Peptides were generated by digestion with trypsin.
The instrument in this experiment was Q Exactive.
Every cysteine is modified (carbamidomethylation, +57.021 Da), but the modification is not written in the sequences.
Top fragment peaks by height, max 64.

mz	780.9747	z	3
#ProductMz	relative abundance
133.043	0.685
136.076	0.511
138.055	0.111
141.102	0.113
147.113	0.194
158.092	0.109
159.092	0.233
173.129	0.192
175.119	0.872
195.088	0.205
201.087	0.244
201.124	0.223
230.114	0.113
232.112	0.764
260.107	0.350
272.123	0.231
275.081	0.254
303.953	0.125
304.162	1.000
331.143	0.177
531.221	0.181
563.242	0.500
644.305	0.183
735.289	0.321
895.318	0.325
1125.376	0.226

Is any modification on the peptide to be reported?
No modification to report.

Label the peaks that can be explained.
ion	m/z
y1 +R	175.119
y2 +E	304.162
y5 +GSD	563.242
y7 +GD	735.289
y8 +C	895.318
y10 +DD	1125.376
b2 +CV	260.107
b3 +A	331.143
b5 +EA	531.221
b6 +L	644.305
y1-NH3	158.092
a1	133.043
a2	232.112
internal AE	201.087
internal AEA	272.123
internal CN	275.081

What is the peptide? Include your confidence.
CVAEALLCNGQDDCGDGSDER - confident, 99%

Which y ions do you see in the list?
y1, y2, y5, y7, y8 and y10.

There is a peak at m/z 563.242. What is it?
The peak at m/z 563.242 is y5: the last 5 residues (GSDER), charge 1+.

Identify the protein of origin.
Prolow-density lipoprotein receptor-related protein 1 (LRP1, F6PMY4), residues 2934 to 2954.